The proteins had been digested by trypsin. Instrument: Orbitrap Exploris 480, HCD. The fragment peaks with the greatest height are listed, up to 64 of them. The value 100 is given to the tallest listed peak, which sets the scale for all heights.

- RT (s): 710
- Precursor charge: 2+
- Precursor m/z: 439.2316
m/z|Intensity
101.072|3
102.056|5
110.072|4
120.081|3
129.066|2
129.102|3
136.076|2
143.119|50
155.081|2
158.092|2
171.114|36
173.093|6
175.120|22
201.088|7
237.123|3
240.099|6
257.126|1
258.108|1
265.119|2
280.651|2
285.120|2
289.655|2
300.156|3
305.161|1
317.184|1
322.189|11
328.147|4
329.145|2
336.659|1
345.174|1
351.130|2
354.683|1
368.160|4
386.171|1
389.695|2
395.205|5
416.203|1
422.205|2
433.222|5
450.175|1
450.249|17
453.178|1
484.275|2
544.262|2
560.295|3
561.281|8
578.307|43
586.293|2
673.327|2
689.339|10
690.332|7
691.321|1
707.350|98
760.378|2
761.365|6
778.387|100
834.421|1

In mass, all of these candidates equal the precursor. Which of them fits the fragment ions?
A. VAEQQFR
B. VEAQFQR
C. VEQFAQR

The answer is VAEQQFR, option A.

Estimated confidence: almost certain
Fragment assignments:
* 101.072 = imm. Q
* 102.056 = imm. E
* 120.081 = imm. F
* 143.119 = a2
* 158.092 = y1-NH3
* 171.114 = b2
* 173.093 = internal AE-CO
* 175.120 = y1
* 201.088 = internal AE
* 240.099 = internal EQ-H2O
* 257.126 = internal QQ
* 258.108 = internal EQ
* 289.655 = y4(2+)
* 300.156 = b3
* 305.161 = y2-NH3
* 322.189 = y2
* 329.145 = internal AEQ
* 345.174 = y5-H2O(2+)
* 368.160 = internal EQQ-H2O
* 386.171 = internal EQQ
* 389.695 = y6(2+)
* 433.222 = y3-NH3
* 450.249 = y3
* 560.295 = y4-H2O
* 561.281 = y4-NH3
* 578.307 = y4
* 689.339 = y5-H2O
* 707.350 = y5
* 760.378 = y6-H2O
* 761.365 = y6-NH3
* 778.387 = y6